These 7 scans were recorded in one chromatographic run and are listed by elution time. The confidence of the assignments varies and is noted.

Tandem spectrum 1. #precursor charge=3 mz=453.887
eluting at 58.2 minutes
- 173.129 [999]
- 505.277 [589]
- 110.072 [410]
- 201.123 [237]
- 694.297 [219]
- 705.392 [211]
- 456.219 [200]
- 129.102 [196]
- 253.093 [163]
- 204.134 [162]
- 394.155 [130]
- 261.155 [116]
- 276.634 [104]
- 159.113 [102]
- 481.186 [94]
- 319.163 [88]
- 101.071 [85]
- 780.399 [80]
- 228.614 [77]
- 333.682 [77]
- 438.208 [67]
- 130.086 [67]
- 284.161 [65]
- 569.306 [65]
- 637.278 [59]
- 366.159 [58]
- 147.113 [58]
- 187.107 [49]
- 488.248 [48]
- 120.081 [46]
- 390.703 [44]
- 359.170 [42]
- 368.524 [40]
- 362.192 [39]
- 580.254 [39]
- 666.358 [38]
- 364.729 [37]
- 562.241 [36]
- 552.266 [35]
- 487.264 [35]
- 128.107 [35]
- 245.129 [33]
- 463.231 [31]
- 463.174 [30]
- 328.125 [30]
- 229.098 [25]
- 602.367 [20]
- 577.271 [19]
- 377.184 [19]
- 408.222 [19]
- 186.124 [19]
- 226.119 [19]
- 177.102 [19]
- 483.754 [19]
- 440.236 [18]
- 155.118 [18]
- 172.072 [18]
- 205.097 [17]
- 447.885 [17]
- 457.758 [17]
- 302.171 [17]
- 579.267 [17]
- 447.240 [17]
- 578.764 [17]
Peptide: C[+39.9949]LHSVGGPLHDGK, 0.70
Fragment matches:
110.072: Imm-H
129.102: y1-18
130.086: y1-17
147.113: y1
186.124: y2-18
187.107: y2-17
204.134: y2
228.614: y4^2
229.098: a2
319.163: y3
333.682: y6^2
362.192: y7^2
366.159: a3
368.524: y11^3
390.703: y8^2
394.155: b3
438.208: y4-18
440.236: y9^2
447.885: precursor-18^3
456.219: y4
463.174: b4-18
463.231: internal-PLHD
481.186: b4
483.754: y10^2
562.241: b5-18
569.306: y5
578.764: b11^2
579.267: b11^2 isotope
580.254: b5
637.278: b6
666.358: y6
694.297: b7
780.399: y8

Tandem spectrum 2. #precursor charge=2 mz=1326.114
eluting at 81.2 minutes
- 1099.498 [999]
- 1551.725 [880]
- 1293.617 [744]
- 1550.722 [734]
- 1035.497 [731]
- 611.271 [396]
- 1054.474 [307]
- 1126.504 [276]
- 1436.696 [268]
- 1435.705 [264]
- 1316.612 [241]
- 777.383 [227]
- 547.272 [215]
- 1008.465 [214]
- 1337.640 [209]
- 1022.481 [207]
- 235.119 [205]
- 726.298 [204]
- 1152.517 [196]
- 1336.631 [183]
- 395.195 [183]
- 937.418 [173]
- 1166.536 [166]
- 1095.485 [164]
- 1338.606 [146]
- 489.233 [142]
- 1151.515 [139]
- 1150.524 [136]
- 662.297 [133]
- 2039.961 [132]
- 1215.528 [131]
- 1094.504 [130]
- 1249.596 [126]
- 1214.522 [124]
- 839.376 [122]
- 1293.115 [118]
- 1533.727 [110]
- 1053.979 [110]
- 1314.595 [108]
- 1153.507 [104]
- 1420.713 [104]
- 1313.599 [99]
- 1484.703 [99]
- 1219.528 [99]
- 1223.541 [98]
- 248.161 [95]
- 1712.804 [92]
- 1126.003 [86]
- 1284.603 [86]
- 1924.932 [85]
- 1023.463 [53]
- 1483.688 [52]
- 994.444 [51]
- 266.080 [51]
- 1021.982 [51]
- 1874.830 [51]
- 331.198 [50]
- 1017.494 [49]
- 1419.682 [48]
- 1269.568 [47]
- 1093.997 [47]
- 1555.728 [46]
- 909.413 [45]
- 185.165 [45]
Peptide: LVADGSPHC[+57.0215]GTAGIVDPYLDSEM[+15.9949]TK picked at isotope +2, 0.99
Fragment matches:
185.165: a2
235.119: internal-PH
248.161: y2
331.198: y3-64
395.195: y3
489.233: internal-DPYL
547.272: y5-64
611.271: y5
662.297: y6-64
726.298: y6
777.383: b8
839.376: y7
937.418: b9
994.444: b10
1021.982: y19-64^2
1022.481: y19-64^2 isotope
1035.497: y9-64
1053.979: y19^2
1054.474: b21-18^2
1093.997: y21-64^2
1094.504: y21-64^2 isotope
1095.485: b11
1099.498: y9
1126.003: y21^2
1126.504: y21^2 isotope
1150.524: y10-64
1166.536: b12
1214.522: y10
1215.528: y10 isotope
1223.541: b13
1249.596: y11-64
1293.115: precursor-64^2
1293.617: precursor-64^2 isotope
1313.599: y11
1314.595: y11 isotope
1316.612: precursor-17^2
1336.631: b14
1337.640: b14 isotope
1435.705: b15
1436.696: b15 isotope
1483.688: y13
1484.703: y13 isotope
1550.722: b16
1551.725: b16 isotope
1712.804: y16

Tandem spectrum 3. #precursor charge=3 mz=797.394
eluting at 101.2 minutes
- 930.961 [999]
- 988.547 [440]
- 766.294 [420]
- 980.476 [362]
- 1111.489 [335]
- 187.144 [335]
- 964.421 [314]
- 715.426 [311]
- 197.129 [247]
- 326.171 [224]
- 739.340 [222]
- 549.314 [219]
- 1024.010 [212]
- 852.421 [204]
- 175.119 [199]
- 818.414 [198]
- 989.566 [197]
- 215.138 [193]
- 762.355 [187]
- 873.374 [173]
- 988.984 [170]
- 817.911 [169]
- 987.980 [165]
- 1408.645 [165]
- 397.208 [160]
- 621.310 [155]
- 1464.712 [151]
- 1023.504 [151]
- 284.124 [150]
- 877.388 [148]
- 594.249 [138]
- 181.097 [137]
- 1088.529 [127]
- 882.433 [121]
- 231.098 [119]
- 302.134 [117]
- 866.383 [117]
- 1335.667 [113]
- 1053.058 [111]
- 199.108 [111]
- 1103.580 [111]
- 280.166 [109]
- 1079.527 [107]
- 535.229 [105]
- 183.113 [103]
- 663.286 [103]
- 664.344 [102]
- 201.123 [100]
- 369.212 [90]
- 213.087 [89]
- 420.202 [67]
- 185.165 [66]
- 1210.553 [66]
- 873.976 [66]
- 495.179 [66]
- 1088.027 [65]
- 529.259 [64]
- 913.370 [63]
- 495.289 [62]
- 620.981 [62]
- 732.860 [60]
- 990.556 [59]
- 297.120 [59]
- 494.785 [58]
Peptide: LTEANPEGIETMDPVKDFNIR picked at isotope +1, 0.99
Fragment matches:
175.119: y1
187.144: a2
197.129: b2-18
213.087: internal-DP
215.138: b2
231.098: internal-TE
284.124: internal-PEG
302.134: internal-TEA
326.171: b3-18
397.208: b4-18
494.785: y8^2
495.289: y8^2 isotope
529.259: b5
549.314: y4
664.344: y5
732.860: y12^2
817.911: y14^2
818.414: y14^2 isotope
882.433: y15^2
930.961: y16^2
987.980: y17^2
988.547: y8
1023.504: y18^2
1024.010: y18^2 isotope
1088.027: y19^2
1088.529: y19^2 isotope
1103.580: y9
1335.667: y11
1464.712: y12

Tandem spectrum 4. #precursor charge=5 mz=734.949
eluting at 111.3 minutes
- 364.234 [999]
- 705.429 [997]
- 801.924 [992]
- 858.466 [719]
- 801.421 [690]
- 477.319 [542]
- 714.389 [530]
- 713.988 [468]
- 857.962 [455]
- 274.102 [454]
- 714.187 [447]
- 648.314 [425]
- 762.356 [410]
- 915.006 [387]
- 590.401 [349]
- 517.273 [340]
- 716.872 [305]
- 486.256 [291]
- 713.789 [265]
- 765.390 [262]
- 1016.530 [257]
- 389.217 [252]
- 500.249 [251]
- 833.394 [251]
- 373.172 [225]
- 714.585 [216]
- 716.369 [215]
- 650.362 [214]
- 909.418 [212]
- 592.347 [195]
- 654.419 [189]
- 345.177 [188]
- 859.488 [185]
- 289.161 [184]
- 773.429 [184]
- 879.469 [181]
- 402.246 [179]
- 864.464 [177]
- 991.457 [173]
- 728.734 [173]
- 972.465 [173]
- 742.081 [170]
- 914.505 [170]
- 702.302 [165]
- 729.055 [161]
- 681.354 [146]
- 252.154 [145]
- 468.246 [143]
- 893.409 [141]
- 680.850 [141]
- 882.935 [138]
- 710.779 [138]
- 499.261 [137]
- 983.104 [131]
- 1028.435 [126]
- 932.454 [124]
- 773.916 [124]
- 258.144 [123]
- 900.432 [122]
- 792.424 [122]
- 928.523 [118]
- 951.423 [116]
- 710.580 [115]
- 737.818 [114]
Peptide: LHLLLDPGSFVEYDKYVEHNC[+57.0215]TEFNMQNQK picked at isotope +2, 0.85 or LHLLLDPGSFVEYDKYVEHN[+0.9840]C[+57.0215]TEFNMQNQK picked at isotope +1, 0.05
Fragment matches, assuming the first:
258.144: y2-17
364.234: b3
373.172: y6-17^2
389.217: y3
477.319: b4
499.261: y4-18
500.249: y4-17
517.273: y4
590.401: b5
648.314: y5
705.429: b6
762.356: y6
909.418: y7
928.523: b9-18

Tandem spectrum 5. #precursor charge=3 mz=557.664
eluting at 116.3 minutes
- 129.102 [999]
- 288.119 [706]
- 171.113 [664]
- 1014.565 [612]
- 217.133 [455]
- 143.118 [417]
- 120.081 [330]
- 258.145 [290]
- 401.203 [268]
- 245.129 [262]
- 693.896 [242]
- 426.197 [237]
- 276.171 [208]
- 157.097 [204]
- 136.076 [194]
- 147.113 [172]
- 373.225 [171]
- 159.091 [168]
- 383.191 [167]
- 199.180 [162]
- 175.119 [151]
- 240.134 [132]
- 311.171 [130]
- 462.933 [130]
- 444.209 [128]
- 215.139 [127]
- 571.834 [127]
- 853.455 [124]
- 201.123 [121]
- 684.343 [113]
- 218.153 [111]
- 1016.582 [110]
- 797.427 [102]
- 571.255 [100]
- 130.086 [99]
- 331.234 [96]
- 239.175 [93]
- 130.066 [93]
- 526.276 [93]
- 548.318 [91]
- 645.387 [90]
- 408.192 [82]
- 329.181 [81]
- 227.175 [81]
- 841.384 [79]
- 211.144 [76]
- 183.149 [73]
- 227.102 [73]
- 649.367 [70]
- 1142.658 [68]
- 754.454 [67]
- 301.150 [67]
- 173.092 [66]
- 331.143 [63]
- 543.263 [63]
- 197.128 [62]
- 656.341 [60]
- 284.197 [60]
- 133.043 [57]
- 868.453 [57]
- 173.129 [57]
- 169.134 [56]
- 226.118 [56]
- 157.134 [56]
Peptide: VALPFKPYFYILAK picked at isotope +1, 0.99
Fragment matches:
120.081: Imm-F
129.102: y1-18
130.086: y1-17
136.076: Imm-Y
143.118: a2
147.113: y1
171.113: b2
201.123: y2-17
218.153: y2
284.197: b3
331.234: y3
373.225: internal-PFK
408.192: internal-PYF
462.933: y11^3
571.255: internal-PYFY
571.834: y9^2
684.343: internal-PYFYI
693.896: y11^2
754.454: y6
797.427: internal-PYFYIL
1014.565: y8
1142.658: y9

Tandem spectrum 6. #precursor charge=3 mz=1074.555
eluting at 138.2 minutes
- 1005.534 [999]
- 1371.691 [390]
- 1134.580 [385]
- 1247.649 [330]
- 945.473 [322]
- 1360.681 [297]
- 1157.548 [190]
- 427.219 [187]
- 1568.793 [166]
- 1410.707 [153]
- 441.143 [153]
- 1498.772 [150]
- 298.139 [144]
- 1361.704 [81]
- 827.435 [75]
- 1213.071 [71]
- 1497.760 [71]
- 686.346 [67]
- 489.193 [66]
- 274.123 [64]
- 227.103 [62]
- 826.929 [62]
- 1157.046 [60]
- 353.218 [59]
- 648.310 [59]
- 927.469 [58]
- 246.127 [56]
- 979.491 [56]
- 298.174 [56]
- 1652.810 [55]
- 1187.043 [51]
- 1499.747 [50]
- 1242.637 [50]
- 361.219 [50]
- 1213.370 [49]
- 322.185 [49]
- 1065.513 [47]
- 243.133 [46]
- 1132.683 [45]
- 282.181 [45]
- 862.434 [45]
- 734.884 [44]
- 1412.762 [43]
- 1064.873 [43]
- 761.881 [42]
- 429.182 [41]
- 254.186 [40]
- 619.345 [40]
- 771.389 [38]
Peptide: ALHPNDPSLPSLEPAIASYLEPSAEFLSVR picked at isotope +1, 0.90
Fragment matches:
227.103: internal-EP
243.133: internal-LE
282.181: internal-PAI
298.139: internal-EPA
298.174: internal-PSL
322.185: b3
353.218: internal-PAIA
361.219: y3
427.219: internal-PSLE
648.310: b6
686.346: b13^2
734.884: b14^2
761.881: b15-17^2
826.929: b16^2
827.435: b16^2 isotope
927.469: b9-18
945.473: b9
1005.534: y9
1134.580: y10
1242.637: b12
1247.649: y11
1371.691: b13
1410.707: y12
1497.760: y13
1498.772: y13 isotope
1568.793: y14

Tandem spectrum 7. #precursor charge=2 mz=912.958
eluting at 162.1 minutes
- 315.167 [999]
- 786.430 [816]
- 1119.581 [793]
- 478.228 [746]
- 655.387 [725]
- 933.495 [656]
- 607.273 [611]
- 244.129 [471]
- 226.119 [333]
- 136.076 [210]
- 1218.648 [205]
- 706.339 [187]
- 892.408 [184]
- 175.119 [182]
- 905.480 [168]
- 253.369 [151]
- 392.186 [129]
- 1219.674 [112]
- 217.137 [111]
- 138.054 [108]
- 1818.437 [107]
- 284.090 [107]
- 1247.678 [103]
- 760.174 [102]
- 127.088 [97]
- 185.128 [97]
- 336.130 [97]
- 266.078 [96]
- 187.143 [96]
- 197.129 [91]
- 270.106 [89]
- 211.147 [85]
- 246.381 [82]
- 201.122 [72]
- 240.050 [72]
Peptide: [+43.0058]-SIAYEVWFMPVVNAR, 0.90
Fragment matches:
136.076: Imm-Y
175.119: y1
185.128: internal-IA
197.129: internal-PV
226.119: b2-18
244.129: b2
315.167: b3
478.228: b4
607.273: b5
655.387: y6
706.339: b6
786.430: y7
933.495: y8
1119.581: y9
1218.648: y10

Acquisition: Species: Nematostella vectensis. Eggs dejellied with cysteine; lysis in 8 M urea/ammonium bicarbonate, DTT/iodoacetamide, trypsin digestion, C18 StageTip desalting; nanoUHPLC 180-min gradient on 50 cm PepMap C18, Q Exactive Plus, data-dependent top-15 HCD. Proteolytic enzyme: trypsin. Frag. method: HCD.